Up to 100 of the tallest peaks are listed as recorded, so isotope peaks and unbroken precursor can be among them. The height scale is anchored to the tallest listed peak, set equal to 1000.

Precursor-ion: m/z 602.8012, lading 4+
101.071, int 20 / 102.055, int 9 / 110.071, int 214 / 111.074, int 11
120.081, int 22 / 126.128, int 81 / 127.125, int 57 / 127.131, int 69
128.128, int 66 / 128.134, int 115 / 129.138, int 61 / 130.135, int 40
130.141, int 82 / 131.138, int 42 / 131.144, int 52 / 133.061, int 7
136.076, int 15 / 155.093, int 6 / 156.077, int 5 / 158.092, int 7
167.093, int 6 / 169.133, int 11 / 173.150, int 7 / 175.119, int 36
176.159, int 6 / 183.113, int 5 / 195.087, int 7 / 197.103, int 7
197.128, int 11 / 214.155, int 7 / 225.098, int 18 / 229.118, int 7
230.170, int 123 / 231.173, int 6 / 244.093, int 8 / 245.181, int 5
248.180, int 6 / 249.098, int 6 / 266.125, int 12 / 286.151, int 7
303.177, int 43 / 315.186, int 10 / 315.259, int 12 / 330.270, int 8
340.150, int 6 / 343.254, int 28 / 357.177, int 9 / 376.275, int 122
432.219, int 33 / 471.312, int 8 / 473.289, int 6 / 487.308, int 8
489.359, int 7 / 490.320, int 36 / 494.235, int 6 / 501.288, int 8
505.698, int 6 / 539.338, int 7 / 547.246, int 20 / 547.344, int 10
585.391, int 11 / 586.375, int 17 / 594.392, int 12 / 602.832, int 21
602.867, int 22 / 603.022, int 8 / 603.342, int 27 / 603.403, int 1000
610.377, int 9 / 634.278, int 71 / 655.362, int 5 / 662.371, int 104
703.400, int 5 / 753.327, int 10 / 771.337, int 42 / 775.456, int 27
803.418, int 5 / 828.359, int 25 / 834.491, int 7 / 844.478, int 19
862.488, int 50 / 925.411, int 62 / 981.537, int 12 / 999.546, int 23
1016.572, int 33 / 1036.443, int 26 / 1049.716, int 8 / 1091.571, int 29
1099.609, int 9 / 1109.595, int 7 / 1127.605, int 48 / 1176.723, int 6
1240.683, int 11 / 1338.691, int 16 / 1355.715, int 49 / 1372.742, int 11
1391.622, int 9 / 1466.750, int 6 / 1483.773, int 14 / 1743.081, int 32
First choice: [TMT6plex]-IFGDLSHQLDQPGHSDEQR
Est. probability: 99%
PTMs: a TMT 6/10/11-plex tag on the N-terminus; Precursor error: +1.6 ppm; Backbone bonds with an ion: 18 of 18; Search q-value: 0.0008; Taxon: Homo sapiens
Identified fragments: 175.119 = y1, 303.177 = y2, 432.219 = y3, 547.246 = y4, 634.278 = y5, 771.337 = y6, 828.359 = y7, 925.411 = y8, 343.254 = b1, 490.320 = b2, 547.344 = b3, 662.371 = b4, 775.456 = b5, 862.488 = b6, 999.546 = b7, 1127.605 = b8, 1240.683 = b9, 1355.715 = b10, 1483.773 = b11, 158.092 = y1-NH3, 286.151 = y2-NH3, 753.327 = y6-H2O, 1036.443 = y9-NH3, 1391.622 = y12-H2O, 844.478 = b6-H2O, 981.537 = b7-H2O, 1109.595 = b8-H2O, 1338.691 = b10-NH3, 1466.750 = b11-NH3, 315.259 = a1, 834.491 = a6, 1099.609 = a8, 167.093 = internal-GH-CO, 195.087 = internal-GH, 197.103 = internal-SH-CO, 225.098 = internal-SH, 229.118 = internal-DL, 244.093 = internal-DQ, 266.125 = internal-HQ, 357.177 = internal-QLD, 494.235 = internal-HQLD, 101.071 = imm. Q, 102.055 = imm. E, 110.071 = imm. H, 120.081 = imm. F, 230.170 = intact tag, 126.128 = reporter, 127.125 = reporter, 127.131 = reporter, 128.128 = reporter, 128.134 = reporter, 129.138 = reporter, 130.135 = reporter, 130.141 = reporter, 131.138 = reporter, 131.144 = reporter, 111.074 = imm. H 13C, 231.173 = intact tag 13C

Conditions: The sample originates from Homo sapiens. Recorded for this sample: material: esophageal biopsy; multiplexed: Barrett's esophagus, paired adjacent normal and non-Barrett's control biopsies. Protease: trypsin. Acquisition instrument: Q Exactive HF-X. Where isotope peaks gave a fragment's charge, it was converted to its singly charged m/z.